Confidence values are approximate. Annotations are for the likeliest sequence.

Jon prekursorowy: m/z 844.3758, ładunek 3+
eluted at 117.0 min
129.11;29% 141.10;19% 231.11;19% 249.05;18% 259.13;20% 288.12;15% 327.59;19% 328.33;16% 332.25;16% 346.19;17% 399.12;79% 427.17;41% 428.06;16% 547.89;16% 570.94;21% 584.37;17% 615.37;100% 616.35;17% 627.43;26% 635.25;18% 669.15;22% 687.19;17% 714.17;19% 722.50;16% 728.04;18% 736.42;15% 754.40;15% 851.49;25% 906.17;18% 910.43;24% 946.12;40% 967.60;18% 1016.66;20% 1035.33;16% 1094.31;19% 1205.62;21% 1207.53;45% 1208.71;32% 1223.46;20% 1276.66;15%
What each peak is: {"y3 +GKK": 332.25, "y5 +PW": 615.37, "y6 +V": 714.17, "y7 +H": 851.49, "y9 +NE": 1094.31, "y9++": 547.89, "y10 +E": 1223.46, "y11++ +L": 669.15, "y1-H2O": 129.11, "y17-H3PO4++": 946.12, "b2-H2O": 259.13, "b3-H3PO4": 346.19, "a2": 249.05, "y5 M+1": 616.35}
Potential peptides:
  EFS[Phospho]VAAS[Phospho]DVELENEHVPWGKK (confidence 99%)
Mods: phosphorylation on S3 and phosphorylation on S7 | Formula: C106H161N27O41P2 | Monoisotopic mass: 2530.0819 Da | Observed mass: 2530.106 Da | Order not fixed by the main ion series: E1-E10, N13-E14, P17-W18, G19-K21

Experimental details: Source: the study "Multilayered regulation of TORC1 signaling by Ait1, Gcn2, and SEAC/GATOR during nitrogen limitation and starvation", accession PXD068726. Organism of origin: Saccharomyces cerevisiae. The proteins were cleaved with trypsin. Spectra from Orbitrap Fusion Lumos. Fragment masses are of low resolution, good to about 0.5 m/z.